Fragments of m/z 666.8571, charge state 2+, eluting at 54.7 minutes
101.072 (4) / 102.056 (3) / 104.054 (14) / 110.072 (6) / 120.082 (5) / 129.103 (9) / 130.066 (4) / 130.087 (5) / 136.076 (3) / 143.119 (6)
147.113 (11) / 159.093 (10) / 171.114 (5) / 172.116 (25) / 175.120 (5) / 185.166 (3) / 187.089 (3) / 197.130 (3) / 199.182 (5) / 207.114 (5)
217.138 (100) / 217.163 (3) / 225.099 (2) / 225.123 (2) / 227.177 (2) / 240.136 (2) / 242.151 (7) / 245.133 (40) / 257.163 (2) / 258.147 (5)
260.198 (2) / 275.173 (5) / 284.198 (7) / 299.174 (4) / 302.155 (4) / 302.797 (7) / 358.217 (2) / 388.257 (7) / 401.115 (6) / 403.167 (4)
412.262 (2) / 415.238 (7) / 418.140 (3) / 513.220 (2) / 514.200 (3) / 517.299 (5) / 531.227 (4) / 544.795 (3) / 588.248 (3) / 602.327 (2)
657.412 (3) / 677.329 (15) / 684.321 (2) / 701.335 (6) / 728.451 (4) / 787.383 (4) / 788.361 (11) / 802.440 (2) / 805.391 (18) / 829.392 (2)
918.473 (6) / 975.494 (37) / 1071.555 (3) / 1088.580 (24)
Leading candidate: MILGIQC[+57.0215]ELQK
How sure: 99%
Modifications: carbamidomethylation on C7
Chemical formula: C57H101N15O17S2
Calculated mass: 1331.6941 Da
Error: +4.1 ppm
Cleavages seen: 9 of 10
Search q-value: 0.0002
Precursor neutral mass: 1331.700 Da
Peak assignments: 147.113 -> y1, 275.173 -> y2, 388.257 -> y3, 517.299 -> y4, 677.329 -> y5, 805.391 -> y6, 918.473 -> y7, 975.494 -> y8, 1088.580 -> y9, 544.795 -> y9++, 245.133 -> b2, 358.217 -> b3, 415.238 -> b4, 129.103 -> y1-H2O, 130.087 -> y1-NH3, 257.163 -> y2-H2O, 258.147 -> y2-NH3, 787.383 -> y6-H2O, 788.361 -> y6-NH3, 1071.555 -> y9-NH3, 217.138 -> a2, 143.119 -> internal LG-CO, 171.114 -> internal LG, 199.182 -> internal IL-CO, 227.177 -> internal IL, 242.151 -> internal IQ, 284.198 -> internal ILG, 299.174 -> internal GIQ, 403.167 -> internal C[+57.0215]EL, 418.140 -> internal QC[+57.0215]E, 531.227 -> internal IQC[+57.0215]E, 101.072 -> immonium Q, 102.056 -> immonium E, 104.054 -> immonium M

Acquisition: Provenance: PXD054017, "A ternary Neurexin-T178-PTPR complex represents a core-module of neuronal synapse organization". Species in the dataset: Mus musculus and Rattus norvegicus. Brain or neuron membrane fractions solubilized in CL-91, affinity-purified, run briefly on SDS-PAGE, lanes cut in two sections, in-gel trypsin digest; nanoLC C18, acetic acid/acetonitrile gradient, Orbitrap Elite (CID top10) or Q Exactive HF-X (HCD top25), positive mode. The protease here was trypsin. MS/MS fragmentation: HCD.